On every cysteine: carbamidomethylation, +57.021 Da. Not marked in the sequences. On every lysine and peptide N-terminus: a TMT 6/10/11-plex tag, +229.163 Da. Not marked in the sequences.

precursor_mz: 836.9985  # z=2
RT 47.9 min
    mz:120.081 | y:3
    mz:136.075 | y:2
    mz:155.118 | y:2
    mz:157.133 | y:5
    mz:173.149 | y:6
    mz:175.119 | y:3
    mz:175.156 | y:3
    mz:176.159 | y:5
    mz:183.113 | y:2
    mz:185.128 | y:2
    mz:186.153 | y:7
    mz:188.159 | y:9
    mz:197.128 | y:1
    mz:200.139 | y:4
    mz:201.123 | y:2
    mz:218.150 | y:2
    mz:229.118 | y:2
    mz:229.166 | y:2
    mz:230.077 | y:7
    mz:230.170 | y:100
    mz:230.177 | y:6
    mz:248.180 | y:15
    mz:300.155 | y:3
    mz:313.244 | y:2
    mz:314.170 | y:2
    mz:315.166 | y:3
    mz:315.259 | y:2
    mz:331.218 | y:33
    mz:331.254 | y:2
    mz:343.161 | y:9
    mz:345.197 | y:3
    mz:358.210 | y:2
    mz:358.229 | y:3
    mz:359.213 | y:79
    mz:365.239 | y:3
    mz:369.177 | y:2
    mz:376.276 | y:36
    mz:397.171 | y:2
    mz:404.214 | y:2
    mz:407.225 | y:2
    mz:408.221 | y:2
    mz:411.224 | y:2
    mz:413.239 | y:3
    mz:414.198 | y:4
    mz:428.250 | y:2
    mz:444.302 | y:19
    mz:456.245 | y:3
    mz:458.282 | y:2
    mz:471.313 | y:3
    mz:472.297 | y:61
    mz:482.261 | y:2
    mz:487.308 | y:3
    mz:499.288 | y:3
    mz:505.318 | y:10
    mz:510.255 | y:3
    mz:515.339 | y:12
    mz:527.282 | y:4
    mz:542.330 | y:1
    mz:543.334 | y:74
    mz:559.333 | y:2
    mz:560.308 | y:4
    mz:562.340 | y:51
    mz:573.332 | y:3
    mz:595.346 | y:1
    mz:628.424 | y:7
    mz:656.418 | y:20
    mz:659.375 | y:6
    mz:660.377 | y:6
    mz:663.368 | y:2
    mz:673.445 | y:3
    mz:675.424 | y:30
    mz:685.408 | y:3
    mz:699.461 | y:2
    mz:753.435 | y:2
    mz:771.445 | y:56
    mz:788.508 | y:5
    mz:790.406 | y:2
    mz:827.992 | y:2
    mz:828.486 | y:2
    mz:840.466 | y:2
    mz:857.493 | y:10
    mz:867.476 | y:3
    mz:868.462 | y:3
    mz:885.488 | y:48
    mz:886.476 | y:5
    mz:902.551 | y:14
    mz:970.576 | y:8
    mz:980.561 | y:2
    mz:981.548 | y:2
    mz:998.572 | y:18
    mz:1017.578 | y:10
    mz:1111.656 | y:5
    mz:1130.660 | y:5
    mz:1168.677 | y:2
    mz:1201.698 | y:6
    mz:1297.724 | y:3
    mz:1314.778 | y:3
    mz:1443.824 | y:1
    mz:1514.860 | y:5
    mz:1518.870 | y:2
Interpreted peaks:
* 376.276 = y1
* 505.318 = y2
* 562.340 = y3
* 675.424 = y4
* 788.508 = y5
* 902.551 = y6
* 1017.578 = y7
* 1130.660 = y8
* 1201.698 = y9
* 1314.778 = y10
* 359.213 = b1
* 472.297 = b2
* 543.334 = b3
* 656.418 = b4
* 771.445 = b5
* 885.488 = b6
* 998.572 = b7
* 1111.656 = b8
* 1168.677 = b9
* 1297.724 = b10
* 487.308 = y2-H2O
* 753.435 = b5-H2O
* 867.476 = b6-H2O
* 868.462 = b6-NH3
* 980.561 = b7-H2O
* 981.548 = b7-NH3
* 331.218 = a1
* 444.302 = a2
* 515.339 = a3
* 628.424 = a4
* 857.493 = a6
* 970.576 = a7
* 827.992 = parent-H2O++
* 828.486 = parent-NH3++
* 157.133 = int(LA-CO)
* 185.128 = int(LA)
* 201.123 = int(ID-CO)
* 229.118 = int(ID)
* 230.077 = int(DN)
* 300.155 = int(AID)
* 343.161 = int(IDN)
* 413.239 = int(LAID)
* 414.198 = int(AIDN)
* 456.245 = int(IDNI)
* 230.170 = cleaved tag
Peptide candidates:
1) ELAIDNIIGEK (99%)
Modified residues: only the fixed ones | Molecular formula: C69[13C]8H131N15[15N]2O23 | Monoisotopic mass: 1671.9813 Da | Precursor error: +0.7 ppm | Matched intensity: 82% | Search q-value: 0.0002

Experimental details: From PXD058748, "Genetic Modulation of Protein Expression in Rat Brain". Organism: Rattus norvegicus. Recorded for this sample: material: whole brain. Protein digestion was performed with trypsin. The fragmentation method was HCD, and the measurements were made on Orbitrap Fusion.